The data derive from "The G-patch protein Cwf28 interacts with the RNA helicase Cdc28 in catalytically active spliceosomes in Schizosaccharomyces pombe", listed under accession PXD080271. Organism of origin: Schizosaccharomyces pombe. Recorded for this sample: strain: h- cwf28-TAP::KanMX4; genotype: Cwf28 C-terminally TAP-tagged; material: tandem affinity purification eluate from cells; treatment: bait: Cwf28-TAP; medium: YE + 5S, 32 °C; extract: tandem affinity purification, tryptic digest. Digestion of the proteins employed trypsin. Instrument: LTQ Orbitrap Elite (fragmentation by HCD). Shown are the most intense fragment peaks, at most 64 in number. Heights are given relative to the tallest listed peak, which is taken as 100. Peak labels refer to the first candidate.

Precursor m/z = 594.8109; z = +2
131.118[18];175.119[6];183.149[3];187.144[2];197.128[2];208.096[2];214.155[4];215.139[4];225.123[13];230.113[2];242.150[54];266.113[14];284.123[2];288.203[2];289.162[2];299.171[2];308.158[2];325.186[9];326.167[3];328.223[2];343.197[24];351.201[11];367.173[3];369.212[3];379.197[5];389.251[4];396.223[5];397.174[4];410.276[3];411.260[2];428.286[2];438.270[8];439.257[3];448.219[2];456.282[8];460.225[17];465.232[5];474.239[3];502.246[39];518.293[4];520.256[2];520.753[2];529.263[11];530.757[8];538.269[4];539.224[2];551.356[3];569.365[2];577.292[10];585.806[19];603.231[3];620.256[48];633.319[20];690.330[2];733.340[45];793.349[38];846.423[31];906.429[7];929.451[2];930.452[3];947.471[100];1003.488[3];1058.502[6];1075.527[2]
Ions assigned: 175.12 y1 +R, 289.16 y2 +N, 460.23 y4 +GN, 620.26 y5 +C[Carbamidomethyl], 733.34 y6 +L, 367.17 y6(2+), 846.42 y7 +L, 947.47 y8 +T, 474.24 y8(2+), 1075.53 y9 +Q, 538.27 y9(2+), 242.15 b2 +LQ, 343.20 b3 +T, 456.28 b4 +L, 569.37 b5 +L, 603.23 y5-NH3, 930.45 y8-NH3, 465.23 y8-H2O(2+), 1058.50 y9-NH3, 529.26 y9-H2O(2+), 225.12 b2-NH3, 325.19 b3-H2O, 326.17 b3-NH3, 438.27 b4-H2O, 439.26 b4-NH3, 551.36 b5-H2O, 214.16 a2, 428.29 a4, 585.81 precursor-H2O(2+), 187.14 int. TL-CO, 197.13 int. TL-H2O, 215.14 int. TL, 230.11 int. QT, 328.22 int. TLL
Top hit: LQTLLC[Carbamidomethyl]GNNR [near certain]
Mods: carbamidomethylation on C6 | Molecular formula: C48H85N17O16S | Theoretical neutral mass: 1187.6081 Da | Share of listed intensity explained: 67% | Bonds covered: 8 of 9 | Protein: U2 small nuclear ribonucleoprotein A' (lea1, Q9USX8) | Location: 65-74 | Measured neutral mass: 1187.607 Da | Residues whose order the peaks leave open: G7-N8
Probably co-isolated: EGPLC[Carbamidomethyl]DETIR/2 at m/z 595.28, with 284.12 b3, 288.20 y2, 389.25 y3, 518.29 y4, 633.32 y5, 793.35 y6, 906.43 y7, 1003.49 y8